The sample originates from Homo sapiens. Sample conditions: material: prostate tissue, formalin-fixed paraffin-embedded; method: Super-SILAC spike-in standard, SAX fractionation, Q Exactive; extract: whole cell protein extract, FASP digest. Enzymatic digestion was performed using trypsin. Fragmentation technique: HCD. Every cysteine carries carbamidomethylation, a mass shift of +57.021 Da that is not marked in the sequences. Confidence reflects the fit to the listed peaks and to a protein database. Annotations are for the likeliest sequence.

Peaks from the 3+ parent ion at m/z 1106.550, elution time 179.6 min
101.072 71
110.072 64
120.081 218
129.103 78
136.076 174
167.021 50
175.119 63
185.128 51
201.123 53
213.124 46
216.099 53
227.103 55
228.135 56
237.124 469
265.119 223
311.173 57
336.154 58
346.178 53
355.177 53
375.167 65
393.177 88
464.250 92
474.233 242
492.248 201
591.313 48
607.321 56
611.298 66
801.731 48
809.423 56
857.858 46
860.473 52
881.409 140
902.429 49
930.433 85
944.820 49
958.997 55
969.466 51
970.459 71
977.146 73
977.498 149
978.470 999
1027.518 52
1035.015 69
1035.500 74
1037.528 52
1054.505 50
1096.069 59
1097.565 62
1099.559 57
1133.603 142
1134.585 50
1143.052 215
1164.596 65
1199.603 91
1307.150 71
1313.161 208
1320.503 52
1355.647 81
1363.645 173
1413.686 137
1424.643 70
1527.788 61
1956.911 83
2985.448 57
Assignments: {"y1": 175.119, "y5": 611.298, "y7": 809.423, "y13": 1424.643, "y16++": 881.409, "y18++": 978.470, "y19++": 1035.015, "y21++": 1143.052, "y22++": 1199.603, "y24++": 1307.150, "y26++": 1413.686, "b2": 265.119, "b3": 336.154, "b4": 393.177, "b5": 492.248, "b6": 591.313, "y9-H2O": 1035.500, "y18-H2O++": 969.466, "y25-NH3++": 1355.647, "b4-H2O": 375.167, "b5-H2O": 474.233, "b9-H2O": 902.429, "a2": 237.124, "a5": 464.250, "internal LS": 201.123, "internal SQ": 216.099, "internal AGV": 228.135, "immonium Q": 101.072, "immonium H": 110.072, "immonium F": 120.081, "immonium Y": 136.076}
Matches:
1. TYAGVVNSQLSQ(deam)LPPHSIDQGAEDVVMAFSR - 95%
Modifications: deamidation on Q12
Monoisotopic mass: 3316.6034 Da
Matched intensity: 65%
Protein: Beta-catenin-interacting protein 1 (CTNNBIP1, Q9NSA3)
Position in protein: 43-73
Protein's organism: Homo sapiens
Observed mass: 3316.628 Da
Residues the ladder does not order: T1-Y2, S8-Q9, S11-Q12, H16-I18, D19-D24, M27-S30